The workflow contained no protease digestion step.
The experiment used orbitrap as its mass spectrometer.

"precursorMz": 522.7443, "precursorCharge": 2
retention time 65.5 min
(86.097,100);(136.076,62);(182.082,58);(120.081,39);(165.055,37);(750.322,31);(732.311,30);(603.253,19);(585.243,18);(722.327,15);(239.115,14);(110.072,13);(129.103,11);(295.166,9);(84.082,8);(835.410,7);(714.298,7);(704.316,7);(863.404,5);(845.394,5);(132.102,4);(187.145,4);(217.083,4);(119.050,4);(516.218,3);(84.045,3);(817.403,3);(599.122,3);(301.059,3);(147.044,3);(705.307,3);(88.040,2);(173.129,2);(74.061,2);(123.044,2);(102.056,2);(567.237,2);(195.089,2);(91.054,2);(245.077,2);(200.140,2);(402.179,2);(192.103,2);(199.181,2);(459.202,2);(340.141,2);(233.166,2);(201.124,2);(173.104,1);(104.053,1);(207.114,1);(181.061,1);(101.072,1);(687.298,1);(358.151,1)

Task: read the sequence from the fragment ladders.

Precursor m/z 522.7443, charge 2+, neutral mass 1043.474 Da.

b series (read from the N-terminus; start 1.007, a proton):
b2 239.115: +238.108 = maybe H + T; order not shown
b3 402.179: +163.064 = Y
b4 459.202: +57.023 = G
b5 516.218: +57.016 = G
b6 603.253: +87.035 = S
b7 750.322: +147.069 = F
b8 863.404: +113.082 = L/I
(MH+ - H2O) less the final b ion: 163.07 = Y

Result: <238.108>YGGSFLY, incomplete where a mass is shown. Leu and Ile weigh the same, so both are written L.

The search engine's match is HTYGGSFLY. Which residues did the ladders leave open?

The gap of 238.108 is HT, calculated 238.107.
Whole peptide: calculated 1043.471 Da, measured 1043.474.

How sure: 99%
Peak labels:
y1	182.08
y2	295.17
b2	239.12
b3	402.18
b4	459.20
b5	516.22
b6	603.25
b7	750.32
b8	863.40
b6-18	585.24
b7-18	732.31
b8-18	845.39
a7	722.33
a8	835.41
immonium T	74.06
immonium L/I	86.10
immonium H	110.07
immonium F	120.08
immonium Y	136.08